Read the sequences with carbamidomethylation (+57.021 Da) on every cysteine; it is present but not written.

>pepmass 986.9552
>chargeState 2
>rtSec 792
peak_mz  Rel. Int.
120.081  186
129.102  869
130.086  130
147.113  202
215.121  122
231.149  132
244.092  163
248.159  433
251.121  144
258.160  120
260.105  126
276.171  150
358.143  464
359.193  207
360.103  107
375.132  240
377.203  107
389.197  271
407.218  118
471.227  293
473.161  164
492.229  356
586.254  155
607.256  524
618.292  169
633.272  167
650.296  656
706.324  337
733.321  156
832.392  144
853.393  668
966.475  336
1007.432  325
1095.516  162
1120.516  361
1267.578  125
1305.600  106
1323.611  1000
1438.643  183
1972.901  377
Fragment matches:
- y1, 147.113
- y2, 248.159
- y3, 377.203
- y4, 492.229
- y5, 607.256
- y6, 706.324
- y7, 853.393
- y8, 966.475
- y9, 1095.516
- y11, 1323.611
- y12, 1438.643
- b2, 276.171
- b5, 650.296
- b8, 1007.432
- b9, 1120.516
- b10, 1267.578
- y1-H2O, 129.102
- y1-NH3, 130.086
- y3-H2O, 359.193
- y11-H2O, 1305.600
- b2-H2O, 258.160
- b3-H2O, 389.197
- b5-NH3, 633.272
- precursor, 1972.901
- int. QD, 244.092
- int. MQ, 260.105
- int. PME, 358.143
- int. DDE, 360.103
- int. MQD, 375.132
- int. PMEI, 471.227
- int. PMEIF, 618.292
- immonium F, 120.081
Match: KFMQDPMEIFVDDETK - 0.99
Chemical formula: C87H133N19O29S2 | Calculated mass: 1971.8958 Da | Residues whose order the peaks leave open: K1-F2, M3-Q4, P6-M7

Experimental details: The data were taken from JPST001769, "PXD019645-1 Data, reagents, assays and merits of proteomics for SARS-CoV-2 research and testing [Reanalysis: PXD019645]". Protease for the digest: trypsin. Instrument = Orbitrap Fusion Lumos.